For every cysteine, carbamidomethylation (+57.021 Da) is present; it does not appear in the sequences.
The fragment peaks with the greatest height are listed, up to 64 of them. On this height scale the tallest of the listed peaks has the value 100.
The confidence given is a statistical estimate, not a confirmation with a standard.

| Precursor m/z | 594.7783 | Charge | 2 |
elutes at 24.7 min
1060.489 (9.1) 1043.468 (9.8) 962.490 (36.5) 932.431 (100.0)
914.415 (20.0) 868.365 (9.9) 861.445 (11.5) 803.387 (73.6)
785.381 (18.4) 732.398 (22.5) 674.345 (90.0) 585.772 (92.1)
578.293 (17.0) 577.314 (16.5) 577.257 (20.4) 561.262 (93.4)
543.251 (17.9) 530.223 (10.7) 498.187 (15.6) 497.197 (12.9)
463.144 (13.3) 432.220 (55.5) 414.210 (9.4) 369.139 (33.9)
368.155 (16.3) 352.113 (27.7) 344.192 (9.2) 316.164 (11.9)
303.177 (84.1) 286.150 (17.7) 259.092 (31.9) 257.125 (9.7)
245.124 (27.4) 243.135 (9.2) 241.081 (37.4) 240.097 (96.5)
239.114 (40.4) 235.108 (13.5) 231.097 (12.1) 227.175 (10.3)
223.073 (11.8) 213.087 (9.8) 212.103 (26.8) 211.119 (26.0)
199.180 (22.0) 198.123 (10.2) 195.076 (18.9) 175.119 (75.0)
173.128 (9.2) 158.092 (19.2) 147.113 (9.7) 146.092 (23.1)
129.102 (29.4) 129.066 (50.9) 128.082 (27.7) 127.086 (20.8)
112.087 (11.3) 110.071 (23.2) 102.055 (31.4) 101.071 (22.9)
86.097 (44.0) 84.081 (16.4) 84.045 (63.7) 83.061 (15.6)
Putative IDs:
1. QQEELEEQR (99%)
Elemental formula: C47H77N15O21
Mass error: +0.2 ppm
Species: Mytilus edulis
Order taken from the database: none
Ion assignments:
1060.489 (9.1)(y8) 1043.468 (9.8)(y8-NH3) 962.490 (36.5)(?) 932.431 (100.0)(y7)
914.415 (20.0)(y7-H2O) 868.365 (9.9)(b7-H2O) 861.445 (11.5)(?) 803.387 (73.6)(y6)
785.381 (18.4)(y6-H2O) 732.398 (22.5)(?) 674.345 (90.0)(y5) 585.772 (92.1)(precursor-H2O^2)
578.293 (17.0)(?) 577.314 (16.5)(?) 577.257 (20.4)(?) 561.262 (93.4)(y4)
543.251 (17.9)(y4-H2O) 530.223 (10.7)(?) 498.187 (15.6)(b4-NH3) 497.197 (12.9)(b4-H2O)
463.144 (13.3)(?) 432.220 (55.5)(y3) 414.210 (9.4)(y3-H2O) 369.139 (33.9)(b3-NH3)
368.155 (16.3)(b3-H2O) 352.113 (27.7)(?) 344.192 (9.2)(?) 316.164 (11.9)(?)
303.177 (84.1)(y2) 286.150 (17.7)(y2-NH3) 259.092 (31.9)(int EE) 257.125 (9.7)(b2)
245.124 (27.4)(?) 243.135 (9.2)(int EL) 241.081 (37.4)(int EE-H2O) 240.097 (96.5)(b2-NH3)
239.114 (40.4)(b2-H2O) 235.108 (13.5)(?) 231.097 (12.1)(int EE-CO) 227.175 (10.3)(?)
223.073 (11.8)(?) 213.087 (9.8)(?) 212.103 (26.8)(?) 211.119 (26.0)(?)
199.180 (22.0)(?) 198.123 (10.2)(?) 195.076 (18.9)(?) 175.119 (75.0)(y1)
173.128 (9.2)(?) 158.092 (19.2)(y1-NH3) 147.113 (9.7)(?) 146.092 (23.1)(?)
129.102 (29.4)(?) 129.066 (50.9)(?) 128.082 (27.7)(?) 127.086 (20.8)(?)
112.087 (11.3)(Imm-R-NH3) 110.071 (23.2)(?) 102.055 (31.4)(Imm-E) 101.071 (22.9)(a1)
86.097 (44.0)(Imm-L/I) 84.081 (16.4)(?) 84.045 (63.7)(Imm-E-H2O) 83.061 (15.6)(?)

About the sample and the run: Source organism: Mytilus edulis. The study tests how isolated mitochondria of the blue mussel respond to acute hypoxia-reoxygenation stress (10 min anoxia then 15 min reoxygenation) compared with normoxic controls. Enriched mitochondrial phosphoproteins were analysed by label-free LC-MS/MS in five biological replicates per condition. Conditions of this sample: material: digestive gland mitochondria; extract: phosphoprotein enrichment; treatment: hypoxia-reoxygenation (10 min anoxia, 15 min reoxygenation). Digestion of the proteins employed trypsin. Mass spectrometer used: Q Exactive.